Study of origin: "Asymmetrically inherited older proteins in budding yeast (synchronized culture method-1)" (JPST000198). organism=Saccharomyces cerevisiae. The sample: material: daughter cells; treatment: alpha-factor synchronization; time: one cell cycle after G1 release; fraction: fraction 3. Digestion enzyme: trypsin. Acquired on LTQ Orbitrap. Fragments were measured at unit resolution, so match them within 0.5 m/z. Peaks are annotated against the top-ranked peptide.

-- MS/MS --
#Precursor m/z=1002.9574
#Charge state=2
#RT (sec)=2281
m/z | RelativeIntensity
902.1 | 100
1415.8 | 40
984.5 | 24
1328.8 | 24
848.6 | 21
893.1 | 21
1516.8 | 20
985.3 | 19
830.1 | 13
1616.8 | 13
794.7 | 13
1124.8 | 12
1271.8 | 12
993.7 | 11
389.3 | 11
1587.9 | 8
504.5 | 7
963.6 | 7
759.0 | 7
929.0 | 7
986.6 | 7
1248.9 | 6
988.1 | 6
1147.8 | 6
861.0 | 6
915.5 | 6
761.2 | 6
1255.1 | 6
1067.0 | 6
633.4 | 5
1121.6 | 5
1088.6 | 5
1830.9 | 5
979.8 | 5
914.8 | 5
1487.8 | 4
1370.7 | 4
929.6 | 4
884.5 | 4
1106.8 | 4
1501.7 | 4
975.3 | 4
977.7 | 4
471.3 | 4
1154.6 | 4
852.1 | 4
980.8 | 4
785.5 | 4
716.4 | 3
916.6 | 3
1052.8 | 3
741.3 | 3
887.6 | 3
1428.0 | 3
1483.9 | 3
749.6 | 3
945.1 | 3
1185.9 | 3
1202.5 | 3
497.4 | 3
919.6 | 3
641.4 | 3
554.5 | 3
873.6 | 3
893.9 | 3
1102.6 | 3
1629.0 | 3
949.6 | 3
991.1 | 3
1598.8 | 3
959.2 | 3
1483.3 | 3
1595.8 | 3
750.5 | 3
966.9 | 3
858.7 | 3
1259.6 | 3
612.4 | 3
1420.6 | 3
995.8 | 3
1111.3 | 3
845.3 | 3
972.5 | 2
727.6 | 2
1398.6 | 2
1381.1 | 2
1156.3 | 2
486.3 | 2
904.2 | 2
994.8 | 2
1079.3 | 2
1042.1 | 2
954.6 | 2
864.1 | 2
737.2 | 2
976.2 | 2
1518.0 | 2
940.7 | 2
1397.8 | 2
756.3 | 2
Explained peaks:
m/z 389.3: y3
m/z 504.5: y4
m/z 633.4: y5
m/z 848.6: y7
m/z 995.8: y8
m/z 1124.8: y9
m/z 1271.8: y10
m/z 1328.8: y11
m/z 1415.8: y12
m/z 1516.8: y13
m/z 759.0: y13(2+)
m/z 1587.9: y14
m/z 794.7: y14(2+)
m/z 830.1: y15(2+)
m/z 873.6: y16(2+)
m/z 902.1: y17(2+)
m/z 1501.7: b15
m/z 1616.8: b16
m/z 1830.9: b18
m/z 977.7: y8-H2O
m/z 1106.8: y9-H2O
m/z 1397.8: y12-H2O
m/z 893.1: y17-H2O(2+)
m/z 471.3: b6-H2O
m/z 716.4: b9-H2O
m/z 1598.8: b16-H2O
m/z 1518.0: y13 13C
Peptide: SDGSAATSGFEFSKEDTLR (confidence 0.99)
Precursor mass error: -3.5 ppm; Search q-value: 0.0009; Source protein: 26S proteasome regulatory subunit RPN1 (RPN1, P38764); Precursor neutral mass: 2003.900 Da